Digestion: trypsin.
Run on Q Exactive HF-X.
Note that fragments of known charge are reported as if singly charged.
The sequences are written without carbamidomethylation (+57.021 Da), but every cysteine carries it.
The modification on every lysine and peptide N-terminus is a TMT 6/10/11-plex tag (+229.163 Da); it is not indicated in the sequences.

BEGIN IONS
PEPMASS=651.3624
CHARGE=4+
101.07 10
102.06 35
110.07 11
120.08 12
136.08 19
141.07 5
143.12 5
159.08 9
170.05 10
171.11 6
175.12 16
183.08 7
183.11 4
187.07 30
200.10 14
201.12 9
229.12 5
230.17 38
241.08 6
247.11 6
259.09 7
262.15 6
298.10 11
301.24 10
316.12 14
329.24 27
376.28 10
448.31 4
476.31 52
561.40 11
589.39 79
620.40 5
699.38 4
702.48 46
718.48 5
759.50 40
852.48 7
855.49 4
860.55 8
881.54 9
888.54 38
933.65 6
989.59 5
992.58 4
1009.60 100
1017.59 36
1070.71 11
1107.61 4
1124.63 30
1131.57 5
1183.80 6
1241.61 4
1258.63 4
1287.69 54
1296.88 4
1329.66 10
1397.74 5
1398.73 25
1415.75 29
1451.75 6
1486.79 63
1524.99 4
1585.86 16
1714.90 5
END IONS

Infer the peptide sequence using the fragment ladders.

Taking the precursor at m/z 651.3624 with its charge of 4+, we get a neutral mass of 2601.420 Da.

y ladder (C-terminus first), start = water + proton (19.018):
y1 175.12: +156.10 = R
y2 262.15: +87.03 = S
y4 718.48: +456.33 = a gap that fits K(+229.16) + V (order open)
y5 881.54: +163.06 = Y
y? 1009.60: +128.06 = a gap that fits Q, or A + G (order open)
y? 1124.63: +115.03 = D
y? 1287.69: +163.06 = Y
y? 1415.75: +128.06 = Q
y? 1486.79: +71.04 = A
y? 1585.86: +99.07 = V
y? 1714.90: +129.04 = E
The gap from the last y ion to the whole peptide (MH+) is 887.53, which corresponds to unidentified residues

With a proton (1.007) as the starting point, the b ladder from the N-terminus reads:
b1 329.24: +328.23 = V with the terminal +229.16
b2 476.31: +147.07 = F
b3 589.39: +113.08 = L/I
b4 702.48: +113.09 = L/I
b5 759.50: +57.02 = G
b6 888.54: +129.04 = E
b7 1017.59: +129.05 = E

Partial sequence: VFLLGEEVAQYD{128.06}Y{456.33}SR. Read L as L or I.

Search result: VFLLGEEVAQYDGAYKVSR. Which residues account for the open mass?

GA weighs 128.059, for the gap of 128.06.
K[TMT6plex]V weighs 456.326, for the gap of 456.33.
Its calculated mass is 2601.421 Da, and the precursor gives 2601.420.

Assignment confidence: 99%
Identified fragments:
101.07: Q immonium
102.06: E immonium
120.08: F immonium
136.08: Y immonium
143.12: internal LG-CO
159.08: internal GE-CO
171.11: internal LG
175.12: y1
187.07: internal GE
200.10: internal AQ
201.12: internal EV-CO
229.12: internal EV
230.17: tag ion
241.08: internal EE-H2O
259.09: internal EE
262.15: y2
298.10: internal GEE-H2O
301.24: a1
316.12: internal GEE
329.24: b1
448.31: a2
476.31: b2
561.40: a3
589.39: b3
620.40: internal YKV
699.38: y10-H2O 2+
702.48: b4
718.48: y4
759.50: b5
860.55: a6
881.54: y5
888.54: b6
989.59: a7
992.58: y7-NH3
1009.60: y7
1017.59: b7
1107.61: y8-NH3
1124.63: y8
1287.69: y9
1397.74: y10-H2O
1398.73: y10-NH3
1415.75: y10
1486.79: y11
1585.86: y12
1714.90: y13